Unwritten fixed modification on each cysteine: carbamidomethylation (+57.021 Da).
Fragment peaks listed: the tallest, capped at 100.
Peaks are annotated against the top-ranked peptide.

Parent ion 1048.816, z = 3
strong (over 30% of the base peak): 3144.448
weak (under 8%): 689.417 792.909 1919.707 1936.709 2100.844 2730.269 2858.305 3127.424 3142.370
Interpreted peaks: 3144.448: precursor
Potential peptides:
* DAVQNCCGISKTEEREIQCSGYTLPTK 0.60
Observed mass: 3143.426 Da

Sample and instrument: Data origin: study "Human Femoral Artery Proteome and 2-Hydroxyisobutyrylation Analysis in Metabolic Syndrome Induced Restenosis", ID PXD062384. The sample was sourced from Homo sapiens. The peptides result from digestion with trypsin. The instrument used was timsTOF Pro. These are deconvoluted peaks, so an ion of higher charge, the precursor included, can appear at its 1+ m/z.